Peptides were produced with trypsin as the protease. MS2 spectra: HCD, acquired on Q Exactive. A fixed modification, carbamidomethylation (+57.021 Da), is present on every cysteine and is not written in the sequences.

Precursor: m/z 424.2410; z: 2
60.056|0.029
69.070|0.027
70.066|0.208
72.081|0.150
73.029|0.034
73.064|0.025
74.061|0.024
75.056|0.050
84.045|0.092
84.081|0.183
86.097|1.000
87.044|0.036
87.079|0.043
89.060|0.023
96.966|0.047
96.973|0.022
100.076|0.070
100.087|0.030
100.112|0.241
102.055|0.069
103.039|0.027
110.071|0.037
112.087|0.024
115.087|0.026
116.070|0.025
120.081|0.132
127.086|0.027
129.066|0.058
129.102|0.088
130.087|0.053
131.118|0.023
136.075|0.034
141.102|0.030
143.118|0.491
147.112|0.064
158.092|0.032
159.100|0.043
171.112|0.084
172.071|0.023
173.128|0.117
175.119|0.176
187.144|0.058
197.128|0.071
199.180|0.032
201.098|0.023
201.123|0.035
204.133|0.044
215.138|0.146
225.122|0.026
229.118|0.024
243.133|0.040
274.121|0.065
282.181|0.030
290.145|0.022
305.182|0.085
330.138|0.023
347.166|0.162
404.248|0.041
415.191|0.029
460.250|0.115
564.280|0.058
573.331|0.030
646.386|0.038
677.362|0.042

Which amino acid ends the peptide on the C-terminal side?
K = lysine.

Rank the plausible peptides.
1) GILCVTGK - secure, 99%

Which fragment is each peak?
m/z 72.08: V immonium
m/z 74.06: T immonium
m/z 84.08: K-NH3 immonium
m/z 86.10: L/I immonium
m/z 129.10: y1-H2O
m/z 130.09: y1-NH3
m/z 143.12: a2
m/z 147.11: y1
m/z 171.11: b2
m/z 173.13: int(VT-CO)
m/z 201.12: int(VT)
m/z 204.13: y2
m/z 274.12: int(LC)
m/z 305.18: y3
m/z 404.25: y4
m/z 564.28: y5
m/z 677.36: y6

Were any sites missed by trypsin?
Zero missed sites.

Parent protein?
3 beta-hydroxysteroid dehydrogenase/Delta 5-->4-isomerase type 1 (Hsd3b1, P24815), residues 210 to 217.

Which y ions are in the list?
y1, y2, y3, y4, y5 and y6.

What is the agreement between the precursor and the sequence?
The deviation from the calculated m/z of 424.2389 is +4.9 ppm.